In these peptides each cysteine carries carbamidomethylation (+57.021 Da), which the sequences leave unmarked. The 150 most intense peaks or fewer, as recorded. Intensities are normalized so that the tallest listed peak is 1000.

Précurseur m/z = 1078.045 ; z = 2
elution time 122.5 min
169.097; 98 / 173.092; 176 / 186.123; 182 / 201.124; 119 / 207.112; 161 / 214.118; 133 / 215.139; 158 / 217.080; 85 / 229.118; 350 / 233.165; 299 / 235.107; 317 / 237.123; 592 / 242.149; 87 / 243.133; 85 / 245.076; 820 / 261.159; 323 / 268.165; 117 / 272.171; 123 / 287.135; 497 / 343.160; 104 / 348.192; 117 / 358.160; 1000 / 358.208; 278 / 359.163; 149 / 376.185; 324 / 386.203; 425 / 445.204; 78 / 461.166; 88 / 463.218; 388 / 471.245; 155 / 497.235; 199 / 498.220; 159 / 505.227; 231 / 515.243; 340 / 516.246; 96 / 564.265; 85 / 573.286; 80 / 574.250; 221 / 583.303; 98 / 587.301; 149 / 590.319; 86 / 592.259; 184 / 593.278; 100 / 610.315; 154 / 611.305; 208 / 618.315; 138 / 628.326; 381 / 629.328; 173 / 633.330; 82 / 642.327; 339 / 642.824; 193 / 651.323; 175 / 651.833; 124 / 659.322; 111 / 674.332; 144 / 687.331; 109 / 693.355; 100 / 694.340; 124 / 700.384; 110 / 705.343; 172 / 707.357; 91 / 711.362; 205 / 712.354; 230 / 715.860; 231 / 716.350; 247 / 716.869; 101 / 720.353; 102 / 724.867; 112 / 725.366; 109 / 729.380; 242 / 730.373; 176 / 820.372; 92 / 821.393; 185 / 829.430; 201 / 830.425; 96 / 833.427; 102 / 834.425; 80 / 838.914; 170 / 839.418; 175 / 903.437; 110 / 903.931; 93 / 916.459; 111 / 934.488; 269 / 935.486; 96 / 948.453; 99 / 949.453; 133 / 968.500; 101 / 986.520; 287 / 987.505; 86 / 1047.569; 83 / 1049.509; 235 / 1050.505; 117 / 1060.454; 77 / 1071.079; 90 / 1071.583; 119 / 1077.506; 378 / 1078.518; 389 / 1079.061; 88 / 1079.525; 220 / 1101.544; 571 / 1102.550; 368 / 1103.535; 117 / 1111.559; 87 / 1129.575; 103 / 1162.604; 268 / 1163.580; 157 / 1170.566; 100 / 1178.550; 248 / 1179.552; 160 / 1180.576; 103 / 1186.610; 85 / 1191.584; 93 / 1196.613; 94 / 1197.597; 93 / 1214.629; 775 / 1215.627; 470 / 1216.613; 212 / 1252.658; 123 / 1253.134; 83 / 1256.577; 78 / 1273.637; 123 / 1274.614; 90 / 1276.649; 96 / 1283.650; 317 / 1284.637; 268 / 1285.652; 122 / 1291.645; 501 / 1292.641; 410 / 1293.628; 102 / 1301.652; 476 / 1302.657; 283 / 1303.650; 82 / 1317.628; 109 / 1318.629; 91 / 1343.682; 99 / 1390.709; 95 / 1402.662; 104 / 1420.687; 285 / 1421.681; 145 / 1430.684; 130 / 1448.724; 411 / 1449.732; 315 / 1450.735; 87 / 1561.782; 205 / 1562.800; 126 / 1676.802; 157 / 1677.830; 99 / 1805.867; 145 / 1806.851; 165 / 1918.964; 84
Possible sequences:
1. TANVELTKEDISFIDELFA - 0.99
Modified residues: none; Molecular formula: C97H151N21O34; Theoretical neutral mass: 2154.0732 Da; Bonds covered: 15 of 18; Organism: Bacillus atrophaeus; Observed mass: 2154.075 Da; Order not shown by the fragments: T1-A2, K8-E9, F18-A19
Marked peaks:
237.123,y2
707.357,y6
173.092,b2
287.135,b3
386.203,b4
515.243,b5
628.326,b6
729.380,b7
986.520,b9
1101.544,b10
1214.629,b11
1301.652,b12
651.323,b12^2
1448.724,b13
724.867,b13^2
1561.782,b14
1676.802,b15
838.914,b15^2
1805.867,b16
903.437,b16^2
1918.964,b17
705.343,y12-NH3^2
497.235,b5-H2O
498.220,b5-NH3
610.315,b6-H2O
611.305,b6-NH3
711.362,b7-H2O
712.354,b7-NH3
968.500,b9-H2O
1196.613,b11-H2O
1197.597,b11-NH3
1283.650,b12-H2O
1284.637,b12-NH3
642.327,b12-H2O^2
715.860,b13-H2O^2
716.350,b13-NH3^2
358.208,a4
186.123,int NV-CO
201.124,int IS
207.112,int SF-CO
214.118,int NV
215.139,int LT
217.080,int ED-CO
229.118,int VE
233.165,int FI-CO
235.107,int SF
243.133,int EL
245.076,int ED
261.159,int FI
343.160,int NVE
348.192,int ISF
358.160,int EDI
376.185,int FID
463.218,int DISF
471.245,int IDEL
505.227,int FIDE
359.163,int EDI+i
516.246,b5+i
629.328,b6+i
642.824,b12-H2O^2+i
725.366,b13^2+i
839.418,b15^2+i
903.931,b16^2+i
1102.550,b10+i
1215.627,b11+i
1302.657,b12+i
1303.650,b12+2i
1449.732,b13+i
1450.735,b13+2i

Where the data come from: Sample species: Bacillus atrophaeus ATCC 9372. Shotgun proteomics was used to catalogue the proteome of Bacillus atrophaeus spores, a biological indicator used to test decontamination procedures. Four spore protein samples were analysed. Sample details: strain: ATCC 9372; material: spores; extract: SDS-PAGE single band, trypsin digest. Peptides were produced with trypsin as the protease. Instrument of acquisition: Q Exactive HF.